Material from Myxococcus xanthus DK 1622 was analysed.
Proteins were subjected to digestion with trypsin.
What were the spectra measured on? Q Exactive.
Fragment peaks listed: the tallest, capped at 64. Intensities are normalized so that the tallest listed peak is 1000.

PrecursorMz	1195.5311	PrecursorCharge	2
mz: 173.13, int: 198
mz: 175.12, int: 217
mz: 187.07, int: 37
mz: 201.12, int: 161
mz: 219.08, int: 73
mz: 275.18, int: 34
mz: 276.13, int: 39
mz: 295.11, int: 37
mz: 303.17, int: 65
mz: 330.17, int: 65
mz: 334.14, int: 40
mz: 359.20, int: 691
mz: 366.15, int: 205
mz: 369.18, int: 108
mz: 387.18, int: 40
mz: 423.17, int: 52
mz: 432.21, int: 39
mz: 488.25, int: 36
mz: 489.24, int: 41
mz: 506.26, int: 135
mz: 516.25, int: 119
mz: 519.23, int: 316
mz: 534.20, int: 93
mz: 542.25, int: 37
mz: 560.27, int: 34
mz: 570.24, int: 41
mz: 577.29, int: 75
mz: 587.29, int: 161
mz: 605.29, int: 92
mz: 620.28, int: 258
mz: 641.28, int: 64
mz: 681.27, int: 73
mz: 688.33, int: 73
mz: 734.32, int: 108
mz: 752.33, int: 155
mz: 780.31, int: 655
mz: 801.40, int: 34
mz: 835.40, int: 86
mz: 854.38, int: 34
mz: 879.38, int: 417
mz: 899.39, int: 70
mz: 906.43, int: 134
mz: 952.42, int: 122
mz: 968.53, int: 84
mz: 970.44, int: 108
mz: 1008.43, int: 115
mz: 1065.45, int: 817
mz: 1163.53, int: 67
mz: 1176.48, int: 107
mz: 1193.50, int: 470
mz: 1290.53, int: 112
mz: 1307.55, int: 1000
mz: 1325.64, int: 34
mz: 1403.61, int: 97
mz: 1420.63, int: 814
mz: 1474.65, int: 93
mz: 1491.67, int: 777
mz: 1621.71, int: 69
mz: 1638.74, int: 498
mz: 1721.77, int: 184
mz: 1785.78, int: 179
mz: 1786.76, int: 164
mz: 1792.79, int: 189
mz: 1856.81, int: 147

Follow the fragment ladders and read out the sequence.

Precursor m/z = 1195.5311, charge = 2+, neutral mass = 2389.048 Da.

The y-ion series, read from the C-terminus, with a start of 19.018 (water plus a proton):
y1 175.12: +156.10 = R
y3 359.20: +184.08 = a gap that may be P + S (this step gives no order)
y4 519.23: +160.03 = C(+57.02)
y5 620.28: +101.05 = T
y6 780.31: +160.03 = C(+57.02)
y7 879.38: +99.07 = V
y8 1008.43: +129.05 = E
y9 1065.45: +57.02 = G
y10 1193.50: +128.05 = Q
y11 1307.55: +114.05 = N
y12 1420.63: +113.08 = L/I
y13 1491.67: +71.04 = A
y14 1638.74: +147.07 = F
y15 1785.78: +147.04 = M(+15.99)
y16 1856.81: +71.03 = A
MH+ minus the last y ion: 533.24 = a gap of unknown composition

b series (read from the N-terminus; start 1.007, a proton):
b2 201.12: +200.11 = a gap that may be L/I + S, or T + V (this step gives no order)
b3 330.17: +129.05 = E
b? 605.29: +275.12 = a gap that may be F + Q, or K + M(+15.99) (this step gives no order)
b? 752.33: +147.04 = M(+15.99)
b? 899.39: +147.06 = F
b? 970.44: +71.05 = A

Across the two ladders, b 330.17 to the complement of y 1856.81: 204.08 = a gap that may be F + G (this step gives no order)

Combined: <gap 200.11>E<gap 204.08>AM[Oxidation]FALNQGEVC[Carbamidomethyl]TC[Carbamidomethyl]<gap 184.08>R. These steps give only the mass of each gap. Read L as L or I.

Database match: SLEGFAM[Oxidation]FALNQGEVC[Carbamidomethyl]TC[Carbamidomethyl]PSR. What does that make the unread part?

200.11: SL, 200.116 by calculation
204.08: GF, 204.090 by calculation
184.08: PS, 184.085 by calculation
Whole peptide: calculated 2389.050 Da, measured 2389.048.

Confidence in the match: 99%
Ion assignments: 173.13 (a2) | 175.12 (y1) | 187.07 (internal EG) | 201.12 (b2) | 219.08 (internal AM[Oxidation]) | 276.13 (internal GFA) | 295.11 (internal M[Oxidation]F) | 330.17 (b3) | 334.14 (internal EGF) | 359.20 (y3) | 366.15 (internal FAM[Oxidation]) | 369.18 (b4-H2O) | 423.17 (internal GFAM[Oxidation]) | 516.25 (b5-H2O) | 519.23 (y4) | 587.29 (b6-H2O) | 605.29 (b6) | 620.28 (y5) | 688.33 (b7-CH4SO) | 734.32 (b7-H2O) | 752.33 (b7) | 780.31 (y6) | 835.40 (b8-CH4SO) | 879.38 (y7) | 899.39 (b8) | 906.43 (b9-CH4SO) | 952.42 (b9-H2O) | 970.44 (b9) | 1008.43 (y8) | 1065.45 (y9) | 1163.53 (p-CH4SO^2+) | 1176.48 (y10-NH3) | 1193.50 (y10) | 1290.53 (y11-NH3) | 1307.55 (y11) | 1403.61 (y12-NH3) | 1420.63 (y12) | 1474.65 (y13-NH3) | 1491.67 (y13) | 1621.71 (y14-NH3) | 1638.74 (y14) | 1721.77 (y15-CH4SO) | 1785.78 (y15) | 1856.81 (y16)